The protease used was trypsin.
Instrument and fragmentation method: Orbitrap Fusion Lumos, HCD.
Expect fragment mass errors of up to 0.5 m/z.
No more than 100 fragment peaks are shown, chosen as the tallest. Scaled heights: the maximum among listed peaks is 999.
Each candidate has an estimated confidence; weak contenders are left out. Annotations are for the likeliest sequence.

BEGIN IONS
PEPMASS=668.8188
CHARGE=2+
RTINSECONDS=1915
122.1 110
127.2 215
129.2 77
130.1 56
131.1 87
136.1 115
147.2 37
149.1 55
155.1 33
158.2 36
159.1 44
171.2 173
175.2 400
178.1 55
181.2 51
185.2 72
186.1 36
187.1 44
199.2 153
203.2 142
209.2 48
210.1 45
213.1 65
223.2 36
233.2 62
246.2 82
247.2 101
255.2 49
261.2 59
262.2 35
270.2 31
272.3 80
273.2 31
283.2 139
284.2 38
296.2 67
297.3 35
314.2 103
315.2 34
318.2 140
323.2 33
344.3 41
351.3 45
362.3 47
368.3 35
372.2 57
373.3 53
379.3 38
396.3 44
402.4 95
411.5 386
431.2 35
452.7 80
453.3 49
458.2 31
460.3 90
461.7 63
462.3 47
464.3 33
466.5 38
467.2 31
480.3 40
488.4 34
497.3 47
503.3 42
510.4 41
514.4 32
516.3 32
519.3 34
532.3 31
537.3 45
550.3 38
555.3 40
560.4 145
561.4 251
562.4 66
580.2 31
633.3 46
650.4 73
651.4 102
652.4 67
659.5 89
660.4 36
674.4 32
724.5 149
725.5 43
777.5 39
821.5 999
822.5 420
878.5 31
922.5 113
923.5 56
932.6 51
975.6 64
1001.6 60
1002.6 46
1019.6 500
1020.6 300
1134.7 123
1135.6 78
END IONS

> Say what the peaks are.
272.3 y2
373.3 y3
460.3 y4
561.4 y5
724.5 y6
821.5 y7
411.5 y7^2
922.5 y8
1019.6 y9
1134.7 y10
203.2 b2
318.2 b3
516.3 b5
158.2 y1-17
255.2 y2-17
402.4 y7-18^2
1001.6 y9-18
185.2 b2-18
175.2 y1 or a2
136.1 immonium Y
562.4 y5 iso1
725.5 y6 iso1
822.5 y7 iso1
923.5 y8 iso1
1020.6 y9 iso1
1135.6 y10 iso1

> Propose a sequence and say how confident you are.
{"AMDPTPYTSTPR": 0.99}

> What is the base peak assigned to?
The signal at m/z 821.5 corresponds to y7, namely the last 7 residues (PYTSTPR), charge 1+.

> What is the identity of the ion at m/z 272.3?
The peak at m/z 272.3 is y2: the last 2 residues (PR), charge 1+.

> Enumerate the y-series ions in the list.
y2, y3, y4, y5, y6, y7, y8, y9 and y10.